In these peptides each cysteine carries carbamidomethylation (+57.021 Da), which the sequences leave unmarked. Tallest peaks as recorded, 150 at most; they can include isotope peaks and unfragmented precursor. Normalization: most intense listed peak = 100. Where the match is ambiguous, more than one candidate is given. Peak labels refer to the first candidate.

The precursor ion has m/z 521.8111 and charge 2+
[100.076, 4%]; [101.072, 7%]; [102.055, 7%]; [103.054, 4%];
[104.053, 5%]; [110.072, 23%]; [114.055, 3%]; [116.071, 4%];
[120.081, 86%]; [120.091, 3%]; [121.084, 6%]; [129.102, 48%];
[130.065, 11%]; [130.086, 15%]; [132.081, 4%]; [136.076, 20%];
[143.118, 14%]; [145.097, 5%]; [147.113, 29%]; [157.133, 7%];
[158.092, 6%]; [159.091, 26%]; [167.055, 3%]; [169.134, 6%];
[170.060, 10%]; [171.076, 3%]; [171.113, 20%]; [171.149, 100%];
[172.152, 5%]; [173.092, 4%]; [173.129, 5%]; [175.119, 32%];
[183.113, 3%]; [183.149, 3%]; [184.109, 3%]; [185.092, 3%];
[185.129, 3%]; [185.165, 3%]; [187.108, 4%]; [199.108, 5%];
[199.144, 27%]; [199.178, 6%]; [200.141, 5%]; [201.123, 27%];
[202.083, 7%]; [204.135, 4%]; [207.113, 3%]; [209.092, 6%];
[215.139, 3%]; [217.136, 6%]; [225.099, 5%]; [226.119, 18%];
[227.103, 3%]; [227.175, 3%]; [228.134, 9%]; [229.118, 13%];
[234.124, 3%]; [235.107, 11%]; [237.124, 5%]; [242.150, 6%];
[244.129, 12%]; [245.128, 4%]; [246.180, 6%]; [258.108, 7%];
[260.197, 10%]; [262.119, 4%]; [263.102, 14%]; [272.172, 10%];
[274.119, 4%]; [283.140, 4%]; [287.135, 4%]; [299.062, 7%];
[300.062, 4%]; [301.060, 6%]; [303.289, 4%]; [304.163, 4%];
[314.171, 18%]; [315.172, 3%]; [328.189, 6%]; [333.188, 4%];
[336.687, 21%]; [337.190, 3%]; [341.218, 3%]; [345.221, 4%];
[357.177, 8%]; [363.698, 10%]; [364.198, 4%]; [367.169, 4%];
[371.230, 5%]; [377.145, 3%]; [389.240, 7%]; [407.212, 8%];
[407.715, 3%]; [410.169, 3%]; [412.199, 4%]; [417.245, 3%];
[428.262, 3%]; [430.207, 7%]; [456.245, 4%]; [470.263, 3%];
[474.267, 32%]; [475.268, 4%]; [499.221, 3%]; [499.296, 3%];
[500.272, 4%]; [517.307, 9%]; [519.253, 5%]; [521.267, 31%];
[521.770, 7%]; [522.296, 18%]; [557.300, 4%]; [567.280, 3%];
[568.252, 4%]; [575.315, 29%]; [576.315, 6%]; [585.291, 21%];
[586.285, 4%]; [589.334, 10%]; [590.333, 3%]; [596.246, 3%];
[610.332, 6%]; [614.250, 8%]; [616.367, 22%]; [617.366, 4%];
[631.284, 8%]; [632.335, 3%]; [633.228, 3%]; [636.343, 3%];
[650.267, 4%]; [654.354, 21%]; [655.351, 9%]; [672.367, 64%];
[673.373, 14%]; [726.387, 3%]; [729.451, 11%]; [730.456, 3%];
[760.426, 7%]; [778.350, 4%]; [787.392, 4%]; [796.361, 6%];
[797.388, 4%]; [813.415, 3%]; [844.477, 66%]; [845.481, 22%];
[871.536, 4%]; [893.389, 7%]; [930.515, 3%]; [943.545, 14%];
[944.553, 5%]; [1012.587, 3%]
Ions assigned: 171.149 = a2, 844.477 = y7, 129.102 = y1-H2O, 147.113 = y1, 199.144 = b2, 845.481 = y7 iso1, 616.367 = y5, 314.171 = b3, 130.086 = y1-NH3, 943.545 = y8, 729.451 = y6, 260.197 = y2, 357.177 = internal VQE, 102.055 = imm. E, 389.240 = y3, 101.072 = imm. Q, 328.189 = internal VDI, 944.553 = y8 iso1, 172.152 = a2 iso1, 371.230 = y3-H2O, 456.245 = internal DIVQ, 500.272 = y4-NH3, 617.366 = y5 iso1, 730.456 = y6 iso1, 470.263 = internal IVQE, 315.172 = b3 iso1, 341.218 = internal IVQ
Candidate: VVDIVQELK
How sure: near certain, 99%
Competing matches: none close
Elemental formula: C47H83N11O15
Precursor error: +0.6 ppm
Explained intensity: 30%
Bonds covered: 7 of 8
Source protein: Pyridoxal kinase (PDXK, O00764)
Position in protein: 94-102
Taxon: Homo sapiens
Termini: one end was not made by the enzyme
Order not fixed by the main ion series: V5-Q6

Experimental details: Organism: Homo sapiens. Experimental condition: material: brain tissue; clinical group: idiopathic Parkinson's disease. Proteolysis: trypsin. MS/MS on Q Exactive HF, fragmentation by HCD.